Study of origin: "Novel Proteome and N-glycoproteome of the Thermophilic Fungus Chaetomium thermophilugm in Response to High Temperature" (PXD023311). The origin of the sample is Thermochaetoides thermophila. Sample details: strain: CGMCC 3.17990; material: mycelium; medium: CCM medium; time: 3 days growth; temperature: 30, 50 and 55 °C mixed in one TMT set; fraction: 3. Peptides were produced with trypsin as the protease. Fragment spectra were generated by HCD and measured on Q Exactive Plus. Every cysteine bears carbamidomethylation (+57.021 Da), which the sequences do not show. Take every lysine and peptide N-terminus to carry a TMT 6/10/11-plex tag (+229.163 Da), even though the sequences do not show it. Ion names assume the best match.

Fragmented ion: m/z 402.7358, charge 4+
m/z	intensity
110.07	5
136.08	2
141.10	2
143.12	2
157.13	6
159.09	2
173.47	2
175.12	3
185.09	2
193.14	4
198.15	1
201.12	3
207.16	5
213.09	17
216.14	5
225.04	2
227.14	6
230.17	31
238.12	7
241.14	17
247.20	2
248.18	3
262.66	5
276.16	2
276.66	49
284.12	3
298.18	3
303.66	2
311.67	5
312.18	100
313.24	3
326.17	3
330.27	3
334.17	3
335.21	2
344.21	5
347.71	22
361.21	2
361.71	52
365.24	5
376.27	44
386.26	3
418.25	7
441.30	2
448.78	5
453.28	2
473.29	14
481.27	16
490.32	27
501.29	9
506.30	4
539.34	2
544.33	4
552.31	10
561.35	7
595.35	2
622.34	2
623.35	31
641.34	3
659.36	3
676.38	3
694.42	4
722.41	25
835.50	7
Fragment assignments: 376.27 [y1 +K], 490.32 [y2 +N], 561.35 [y3 +A], 676.38 [y4 +D], 344.21 [b1 +N], 481.27 [b2 +H], 241.14 [b2²⁺], 552.31 [b3 +A], 276.66 [b3²⁺], 623.35 [b4 +A], 312.18 [b4²⁺], 722.41 [b5 +V], 361.71 [b5²⁺], 835.50 [b6 +L], 418.25 [b6²⁺], 473.29 [y2-NH3], 544.33 [y3-NH3], 659.36 [y4-NH3], 303.66 [b4-NH3²⁺], 453.28 [a2], 595.35 [a4], 694.42 [a5], 185.09 [internal-PD-CO], 213.09 [internal-PD], 284.12 [internal-PDA], 326.17 [internal-LPD], 110.07 [imm(H)], 230.17 [tag ion]
Top hit: NHAAVLPDANK
Probability: 0.99
Calculated mass: 1606.9197 Da
Mass error: -3.5 ppm
Explained intensity: 78%
Backbone bonds with an ion: 10 of 10
Protein: methylmalonate-semialdehyde dehydrogenase (CoA acylating) (CTHT_0053600, G0SBH5)
Position in protein: 341-351
Organism: Chaetomium thermophilum
Observed mass: 1606.914 Da
Order not shown by the fragments: none